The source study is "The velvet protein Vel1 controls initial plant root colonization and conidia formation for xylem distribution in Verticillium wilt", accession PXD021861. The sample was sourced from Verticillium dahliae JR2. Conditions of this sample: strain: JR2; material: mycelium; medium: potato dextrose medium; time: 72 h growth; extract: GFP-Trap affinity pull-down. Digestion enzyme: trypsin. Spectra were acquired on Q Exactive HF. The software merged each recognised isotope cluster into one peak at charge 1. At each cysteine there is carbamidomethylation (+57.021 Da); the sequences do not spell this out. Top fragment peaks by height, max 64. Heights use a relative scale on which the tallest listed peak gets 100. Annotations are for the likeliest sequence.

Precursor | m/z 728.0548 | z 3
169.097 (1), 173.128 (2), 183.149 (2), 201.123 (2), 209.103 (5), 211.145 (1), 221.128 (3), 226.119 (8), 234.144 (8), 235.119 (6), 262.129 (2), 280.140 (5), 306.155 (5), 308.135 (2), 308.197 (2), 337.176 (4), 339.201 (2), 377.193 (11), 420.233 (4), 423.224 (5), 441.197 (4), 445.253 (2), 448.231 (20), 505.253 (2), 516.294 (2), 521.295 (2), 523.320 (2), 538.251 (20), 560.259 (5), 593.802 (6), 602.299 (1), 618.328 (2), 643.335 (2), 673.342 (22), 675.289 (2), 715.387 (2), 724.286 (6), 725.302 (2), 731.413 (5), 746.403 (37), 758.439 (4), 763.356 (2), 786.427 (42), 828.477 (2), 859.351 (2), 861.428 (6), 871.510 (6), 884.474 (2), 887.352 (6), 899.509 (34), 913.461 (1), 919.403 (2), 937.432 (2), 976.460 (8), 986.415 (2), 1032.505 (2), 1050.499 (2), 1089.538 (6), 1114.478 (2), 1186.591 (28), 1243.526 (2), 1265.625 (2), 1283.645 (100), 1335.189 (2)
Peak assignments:
ion	m/z
y2 +SK	234.144
y5 +SSL	521.295
y7 +PQ	746.403
y8 +D	861.428
y9 +D	976.460
y10 +L	1089.538
y11 +P	1186.591
y11++	593.802
y12 +P	1283.645
b2 +AP	169.097
b3 +H	306.155
b4 +A	377.193
b5 +A	448.231
b7 +PQ	673.342
b7++	337.176
b8 +L	786.427
b9 +L	899.509
y12-H2O	1265.625
a5	420.233
a9	871.510
SL-CO internal	173.128
LP-CO internal	183.149
SL internal	201.123
HA internal	209.103
LP internal	211.145
PQ internal	226.119
PH internal	235.119
HAA internal	280.140
LPP internal	308.197
PQL internal	339.201
PPLD internal	423.224
PLDD internal	441.197
PPLDD internal	538.251
Proposed sequence: APHAAPQLLPPLDDPQSSLSK - 0.99
Formula: C97H156N26O31
Matched intensity: 85%
Bonds covered: 14 of 20
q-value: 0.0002
Order taken from the database: A1-P2, P6-Q7, P15-Q16, S17-L19, S20-K21